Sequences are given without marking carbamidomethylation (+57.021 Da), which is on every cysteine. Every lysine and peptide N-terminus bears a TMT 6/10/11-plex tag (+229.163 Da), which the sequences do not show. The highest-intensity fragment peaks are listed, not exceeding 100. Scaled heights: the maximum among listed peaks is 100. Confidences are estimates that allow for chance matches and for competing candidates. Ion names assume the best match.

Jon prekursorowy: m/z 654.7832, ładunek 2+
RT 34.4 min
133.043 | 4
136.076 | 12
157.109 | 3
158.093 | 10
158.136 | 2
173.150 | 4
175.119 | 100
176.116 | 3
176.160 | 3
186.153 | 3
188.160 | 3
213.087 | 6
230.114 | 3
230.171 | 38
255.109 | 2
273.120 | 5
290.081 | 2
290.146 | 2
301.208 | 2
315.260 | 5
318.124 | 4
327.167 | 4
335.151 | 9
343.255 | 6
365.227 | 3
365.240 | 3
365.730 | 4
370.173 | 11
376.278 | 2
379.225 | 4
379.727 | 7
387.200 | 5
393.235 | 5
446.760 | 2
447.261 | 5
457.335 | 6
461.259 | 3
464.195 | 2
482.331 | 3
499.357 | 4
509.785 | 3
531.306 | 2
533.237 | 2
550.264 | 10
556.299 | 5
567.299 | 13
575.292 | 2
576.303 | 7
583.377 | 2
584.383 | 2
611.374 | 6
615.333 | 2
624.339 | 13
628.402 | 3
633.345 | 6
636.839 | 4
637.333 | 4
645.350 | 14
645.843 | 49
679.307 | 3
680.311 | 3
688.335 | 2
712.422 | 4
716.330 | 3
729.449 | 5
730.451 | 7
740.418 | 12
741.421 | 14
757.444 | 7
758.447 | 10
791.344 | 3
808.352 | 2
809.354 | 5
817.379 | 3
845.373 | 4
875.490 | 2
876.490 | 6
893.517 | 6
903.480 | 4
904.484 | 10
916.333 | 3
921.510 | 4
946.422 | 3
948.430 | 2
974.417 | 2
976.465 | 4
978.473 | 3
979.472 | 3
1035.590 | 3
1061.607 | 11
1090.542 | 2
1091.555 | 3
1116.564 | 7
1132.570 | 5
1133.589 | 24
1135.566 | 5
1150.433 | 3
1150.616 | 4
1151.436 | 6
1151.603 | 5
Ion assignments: [(175.12, "y1 +R"), (335.15, "y2 +C"), (464.20, "y3 +E"), (916.33, "y6 +YCE"), (393.24, "b1 +Y"), (556.30, "b2 +Y"), (716.33, "b3 +C"), (845.37, "b4 +E"), (974.42, "b5 +E"), (157.11, "y1-H2O"), (158.09, "y1-NH3"), (318.12, "y2-NH3"), (365.24, "a1"), (688.34, "a3"), (817.38, "a4"), (946.42, "a5"), (133.04, "C(cam) immonium"), (136.08, "Y immonium"), (230.17, "cleaved tag")]
Assignment: YYCEECR, probability 99%
Chemical formula: C52[13C]4H82N13[15N]O18S2
Precursor mass error: +3.1 ppm
Cleavages seen: 6 of 6
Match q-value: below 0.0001
Protein match: Ubiquitin carboxyl-terminal hydrolase 12 (Usp12, Q9D9M2)
Residues: 231-237
Protein's organism: Mus musculus
Observed mass: 1307.552 Da
Stretches of unproven order: none

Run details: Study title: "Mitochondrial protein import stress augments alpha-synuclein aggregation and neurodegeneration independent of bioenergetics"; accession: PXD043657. The sample analysed here came from Mus musculus. The sample: material: spinal cord, Triton X-100 insoluble fraction; extract: 0.5% Triton X-100 insoluble fraction. enzyme=trypsin. Note that the instrument was Orbitrap Fusion Lumos.